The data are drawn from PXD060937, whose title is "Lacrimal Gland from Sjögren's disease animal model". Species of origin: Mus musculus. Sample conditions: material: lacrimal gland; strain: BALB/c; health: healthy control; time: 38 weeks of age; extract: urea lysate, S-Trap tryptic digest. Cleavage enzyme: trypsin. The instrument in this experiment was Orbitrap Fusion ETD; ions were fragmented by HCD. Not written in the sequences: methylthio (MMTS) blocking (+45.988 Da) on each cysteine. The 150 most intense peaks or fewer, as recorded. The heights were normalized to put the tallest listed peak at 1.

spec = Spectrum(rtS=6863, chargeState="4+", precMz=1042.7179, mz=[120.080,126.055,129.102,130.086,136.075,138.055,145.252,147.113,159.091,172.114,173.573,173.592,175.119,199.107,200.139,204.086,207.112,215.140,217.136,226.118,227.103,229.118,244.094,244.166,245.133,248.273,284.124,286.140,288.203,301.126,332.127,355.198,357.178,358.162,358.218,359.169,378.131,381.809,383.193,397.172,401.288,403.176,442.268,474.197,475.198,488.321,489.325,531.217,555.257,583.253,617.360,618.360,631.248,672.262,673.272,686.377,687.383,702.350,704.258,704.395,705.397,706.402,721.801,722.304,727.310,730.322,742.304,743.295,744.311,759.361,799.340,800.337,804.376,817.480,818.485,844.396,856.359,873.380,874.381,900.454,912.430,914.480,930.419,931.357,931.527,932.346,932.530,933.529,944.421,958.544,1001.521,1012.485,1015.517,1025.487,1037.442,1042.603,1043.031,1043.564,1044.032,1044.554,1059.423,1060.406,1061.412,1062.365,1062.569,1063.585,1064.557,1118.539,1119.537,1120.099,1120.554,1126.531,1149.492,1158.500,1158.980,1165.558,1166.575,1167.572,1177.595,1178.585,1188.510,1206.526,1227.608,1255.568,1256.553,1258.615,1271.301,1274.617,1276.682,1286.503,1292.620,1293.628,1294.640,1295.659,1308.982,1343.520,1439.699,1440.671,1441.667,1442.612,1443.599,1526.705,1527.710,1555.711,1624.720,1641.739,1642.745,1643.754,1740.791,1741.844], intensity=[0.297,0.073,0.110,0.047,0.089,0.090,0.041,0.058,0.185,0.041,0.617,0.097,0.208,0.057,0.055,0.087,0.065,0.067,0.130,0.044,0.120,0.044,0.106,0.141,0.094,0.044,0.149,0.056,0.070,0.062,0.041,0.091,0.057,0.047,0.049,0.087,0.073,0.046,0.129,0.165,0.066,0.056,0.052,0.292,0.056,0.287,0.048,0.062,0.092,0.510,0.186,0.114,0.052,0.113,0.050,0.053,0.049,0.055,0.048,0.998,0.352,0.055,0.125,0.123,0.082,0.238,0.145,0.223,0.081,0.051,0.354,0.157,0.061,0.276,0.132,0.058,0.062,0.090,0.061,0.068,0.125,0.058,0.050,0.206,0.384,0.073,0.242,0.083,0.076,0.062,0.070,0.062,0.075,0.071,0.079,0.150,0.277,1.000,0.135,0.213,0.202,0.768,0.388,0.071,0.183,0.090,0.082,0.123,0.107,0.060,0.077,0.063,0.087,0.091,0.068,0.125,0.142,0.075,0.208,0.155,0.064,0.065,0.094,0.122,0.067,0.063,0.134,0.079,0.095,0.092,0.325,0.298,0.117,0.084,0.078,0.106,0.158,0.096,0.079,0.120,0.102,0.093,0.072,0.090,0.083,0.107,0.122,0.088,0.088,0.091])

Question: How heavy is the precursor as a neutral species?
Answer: Using (m/z − 1.00728) × 4, the mass is 4166.842 Da.

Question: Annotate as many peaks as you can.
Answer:
175.119  y1 +R
288.203  y2 +L
401.288  y3 +L
488.321  y4 +S
617.360  y5 +E
704.395  y6 +S
817.480  y7 +L
931.527  y8 +N
1062.569  y9 +M
1177.595  y10 +D
1292.620  y11 +D
1439.699  y12 +F
1526.705  y13 +S
1641.739  y14 +D
1740.791  y15 +V
359.169  b3 +SRD
474.197  b4 +N(deam)
531.217  b5 +G
743.295  b7 +PD
931.357  b9 +GM
1060.406  b10 +E
1286.503  b12 +PE
1343.520  b13 +G
672.262  b13++
1442.612  b14 +V
721.801  b14++
686.377  y6-H2O
914.480  y8-NH3
1044.554  y9-H2O
1274.617  y11-H2O
1624.720  y14-NH3
1149.492  b21-NH3++
1255.568  b23-NH3++
199.107  internal EP-CO
227.103  internal EP
244.094  internal NE
284.124  internal PEG
286.140  internal EGV
357.178  internal NEI
378.131  internal FDD
383.193  internal PEGV
120.080  imm(F)
159.091  imm(W)
475.198  b4 M+1
489.325  y4 M+1
618.360  y5 M+1
705.397  y6 M+1
706.402  y6 M+2
722.304  b14++ M+1
818.485  y7 M+1
932.530  y8 M+1
933.529  y8 M+2
1061.412  b10 M+1
1293.628  y11 M+1
1294.640  y11 M+2
1527.710  y13 M+1
1642.745  y14 M+1
1643.754  y14 M+2

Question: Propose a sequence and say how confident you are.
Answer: SRDN(deam)GPDGMEPEGVIESNWNEIVDSFDDMNLSESLLR, very high

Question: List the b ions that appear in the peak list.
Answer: b3, b4, b5, b7, b9, b10, b12, b13 and b14.

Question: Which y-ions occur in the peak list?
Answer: y1, y2, y3, y4, y5, y6, y7, y8, y9, y10, y11, y12, y13, y14 and y15.